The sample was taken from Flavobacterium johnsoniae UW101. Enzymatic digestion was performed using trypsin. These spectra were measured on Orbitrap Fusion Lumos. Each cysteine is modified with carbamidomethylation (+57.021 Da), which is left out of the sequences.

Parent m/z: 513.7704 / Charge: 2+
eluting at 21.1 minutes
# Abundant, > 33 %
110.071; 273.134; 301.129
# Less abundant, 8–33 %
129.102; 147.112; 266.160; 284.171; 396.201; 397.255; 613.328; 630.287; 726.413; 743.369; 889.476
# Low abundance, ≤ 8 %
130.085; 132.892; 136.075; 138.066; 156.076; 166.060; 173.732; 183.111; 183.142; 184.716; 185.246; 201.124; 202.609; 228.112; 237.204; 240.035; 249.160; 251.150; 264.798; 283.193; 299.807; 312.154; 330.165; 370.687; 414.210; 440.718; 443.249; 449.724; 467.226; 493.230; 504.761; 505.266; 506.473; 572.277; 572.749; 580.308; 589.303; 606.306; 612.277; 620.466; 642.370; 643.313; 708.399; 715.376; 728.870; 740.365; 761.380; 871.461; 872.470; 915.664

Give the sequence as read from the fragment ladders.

Since the precursor at m/z 513.7704 has charge 2+, its neutral mass is 1025.526 Da.

Reading from the C-terminal end, the y series starts at water plus a proton (19.018):
y1 147.112: +128.094 = K
y2 284.171: +137.059 = H
y3 397.255: +113.084 = L/I
y5 613.328: +216.073 = a gap that fits D + T, or E + S (order open)
y6 726.413: +113.085 = L/I
y7 889.476: +163.063 = Y
Last y ion to MH+: 137.06 = H

b ladder (N-terminus first), start = proton (1.007):
b2 301.129: +300.122 = a gap that fits H + Y, or N + W (order open)
b3 414.210: +113.081 = L/I
b5 630.287: +216.077 = a gap that fits D + T, or E + S (order open)
b6 743.369: +113.082 = L/I
MH+ - H2O - last b ion: 265.15 = a gap that fits H + K (order open)

Partial sequence: HYL<gap 216.077>LHK. Leu and Ile weigh the same, so both are written L.

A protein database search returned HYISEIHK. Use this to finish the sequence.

Gap 216.077 -> SE (216.075)
Whole peptide: calculated 1025.529 Da, measured 1025.526.

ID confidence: 99%
Ions assigned:
mz,ion
147.11,y1
284.17,y2
397.26,y3
613.33,y5
726.41,y6
889.48,y7
301.13,b2
414.21,b3
630.29,b5
743.37,b6
440.72,b7++
129.10,y1-H2O
130.09,y1-NH3
266.16,y2-H2O
708.40,y6-H2O
871.46,y7-H2O
396.20,b3-H2O
612.28,b5-H2O
273.13,a2
715.38,a6
504.76,parent-H2O++
183.11,int IS-H2O
201.12,int IS
251.15,int IH
312.15,int ISE-H2O
330.17,int ISE
443.25,int ISEI
467.23,int SEIH
493.23,int YISE
110.07,Imm-H
136.08,Imm-Y
505.27,parent-H2O++ 13C
872.47,y7-H2O 13C